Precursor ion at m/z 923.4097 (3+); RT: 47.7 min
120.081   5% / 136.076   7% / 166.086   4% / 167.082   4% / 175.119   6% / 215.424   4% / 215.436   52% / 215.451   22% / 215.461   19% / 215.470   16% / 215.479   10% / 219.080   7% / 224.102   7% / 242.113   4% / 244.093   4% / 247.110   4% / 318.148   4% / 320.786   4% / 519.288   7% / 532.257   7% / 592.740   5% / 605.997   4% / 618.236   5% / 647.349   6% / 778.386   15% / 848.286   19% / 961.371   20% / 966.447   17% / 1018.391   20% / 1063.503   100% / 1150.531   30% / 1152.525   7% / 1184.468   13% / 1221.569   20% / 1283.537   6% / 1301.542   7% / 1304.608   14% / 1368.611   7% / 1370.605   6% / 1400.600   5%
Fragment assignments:
175.119	y1+ +R
519.288	y5+
647.349	y6+ +Q
778.386	y7+ +M
966.447	y9+ +GM
1063.503	y10+ +P
532.257	y10++
1150.531	y11+ +S
1221.569	y12+ +A
1368.611	y13+ +M[+15.9949]
219.080	b2+ +SM
618.236	b5+ +DHF
848.286	b7+ +DD
961.371	b8+ +I
1018.391	b9+ +G
1301.542	b12+ +PSV
1304.608	y13-CH4SO+
1184.468	b11-H2O+
592.740	b11-H2O++
1283.537	b12-H2O+
224.102	int. GPS-H2O
242.113	int. GPS
247.110	int. VM[+15.9949]
318.148	int. VM[+15.9949]A
120.081	imm(F)
Best candidate: SMDHFDDIGPSVVM[+15.9949]ASPGMMQSGLSR
Match probability: 0.99
Modifications: oxidation on M14; Elemental formula: C114H182N32O40S4; Mass error: -0.0 ppm; Intensity explained: 68%; Cleavages seen: 15 of 25; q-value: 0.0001; Order not shown by the fragments: S1-M2, D3-F5, P10-V12, G18-M19, S22-S25

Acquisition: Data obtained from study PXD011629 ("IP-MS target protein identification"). Sample conditions: material: SDS-PAGE gel band of immunoprecipitate; treatment: immunoprecipitation with monoclonal antibody; extract: antibody pull-down, in-gel digest. Proteins were digested with trypsin. Spectra were acquired by HCD fragmentation.